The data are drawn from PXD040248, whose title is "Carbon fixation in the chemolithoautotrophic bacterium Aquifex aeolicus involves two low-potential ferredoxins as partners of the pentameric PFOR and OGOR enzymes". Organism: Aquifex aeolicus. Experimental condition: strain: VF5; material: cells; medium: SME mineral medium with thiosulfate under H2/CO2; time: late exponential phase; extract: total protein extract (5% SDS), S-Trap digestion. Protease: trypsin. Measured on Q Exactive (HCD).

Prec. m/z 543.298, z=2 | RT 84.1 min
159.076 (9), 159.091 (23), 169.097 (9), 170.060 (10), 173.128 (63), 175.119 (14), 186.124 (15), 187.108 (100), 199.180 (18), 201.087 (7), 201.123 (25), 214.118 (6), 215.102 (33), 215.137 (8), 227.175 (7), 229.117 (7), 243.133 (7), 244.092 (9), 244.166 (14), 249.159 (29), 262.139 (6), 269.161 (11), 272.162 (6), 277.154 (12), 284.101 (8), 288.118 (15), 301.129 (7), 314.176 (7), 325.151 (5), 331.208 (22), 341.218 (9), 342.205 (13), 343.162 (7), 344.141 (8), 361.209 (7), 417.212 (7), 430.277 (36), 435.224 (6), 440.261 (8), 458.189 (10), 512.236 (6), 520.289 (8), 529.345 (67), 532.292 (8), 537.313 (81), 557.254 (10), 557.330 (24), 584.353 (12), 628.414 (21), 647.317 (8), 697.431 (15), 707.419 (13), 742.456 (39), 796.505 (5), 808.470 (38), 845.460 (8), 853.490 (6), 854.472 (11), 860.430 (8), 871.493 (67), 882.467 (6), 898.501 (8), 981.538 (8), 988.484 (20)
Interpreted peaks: [(175.119, "y1"), (331.208, "y3"), (430.277, "y4"), (529.345, "y5"), (628.414, "y6"), (742.456, "y7"), (871.493, "y8"), (215.102, "b2"), (344.141, "b3"), (458.189, "b4"), (557.254, "b5"), (853.490, "y8-H2O"), (854.472, "y8-NH3"), (187.108, "a2"), (325.151, "int VEN-H2O"), (343.162, "int VEN")]
Sequence: DVENVVVGVR
Chance of being right: 90%
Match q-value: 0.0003
Source protein: Cation efflux system (AcrB/AcrD/AcrF family) (acrD1, O66916)
Position in protein: 243-252
Protein's organism: Aquifex aeolicus
Order taken from the database: D1-V2, G8-V9